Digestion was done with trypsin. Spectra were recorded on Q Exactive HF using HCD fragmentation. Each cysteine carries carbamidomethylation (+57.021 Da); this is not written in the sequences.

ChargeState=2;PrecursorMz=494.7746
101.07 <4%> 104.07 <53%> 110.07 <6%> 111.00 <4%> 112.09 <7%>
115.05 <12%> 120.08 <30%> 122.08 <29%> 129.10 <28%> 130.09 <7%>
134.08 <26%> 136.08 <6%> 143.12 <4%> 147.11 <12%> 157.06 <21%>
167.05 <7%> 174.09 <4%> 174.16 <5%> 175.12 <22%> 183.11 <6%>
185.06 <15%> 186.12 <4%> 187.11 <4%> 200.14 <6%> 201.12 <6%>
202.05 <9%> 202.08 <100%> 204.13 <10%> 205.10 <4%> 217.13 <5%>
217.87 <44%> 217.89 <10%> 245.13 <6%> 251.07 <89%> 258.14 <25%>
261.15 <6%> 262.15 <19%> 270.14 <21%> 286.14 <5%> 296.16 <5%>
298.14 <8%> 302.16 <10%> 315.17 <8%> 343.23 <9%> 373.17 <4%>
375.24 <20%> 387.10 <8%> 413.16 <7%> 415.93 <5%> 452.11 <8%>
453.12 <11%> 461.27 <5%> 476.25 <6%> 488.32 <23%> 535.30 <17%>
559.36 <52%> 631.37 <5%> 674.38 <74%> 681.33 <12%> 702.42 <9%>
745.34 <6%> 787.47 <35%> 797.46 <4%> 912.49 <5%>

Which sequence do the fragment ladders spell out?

The precursor ion (m/z 494.7746, charge 2+) has a neutral mass of 987.535 Da.

From the C-terminus, the y series, with water plus one proton (19.018) as its origin:
y1 175.12: +156.10 = R
y2 262.15: +87.03 = S
y3 375.24: +113.09 = L/I
y4 488.32: +113.08 = L/I
y5 559.36: +71.04 = A
y6 674.38: +115.02 = D
y7 787.47: +113.09 = L/I
Delta mass, final y ion to intact peptide (MH+): 201.07 = tentatively N + S, order unknown

b ladder as read from the N-terminus, with a proton (1.007) as the base:
b2 202.08: +201.07 = tentatively N + S, order unknown
b3 315.17: +113.09 = L/I

Result: <201.07>LDALLSR, incomplete where a mass is shown. I and L are not distinguished.

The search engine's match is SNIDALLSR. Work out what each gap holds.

SN weighs 201.075, for the gap of 201.07.
Total: 987.535 Da calculated, 987.535 Da from the precursor.

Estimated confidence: near certain, 99%
Ions assigned:
202.08,b2
674.38,y6
559.36,y5
787.47,y7
488.32,y4
175.12,y1
375.24,y3
262.15,y2
185.06,b2-NH3
298.14,b3-NH3
315.17,b3
112.09,immonium R-NH3
413.16,b4-NH3
245.13,y2-NH3
174.09,a2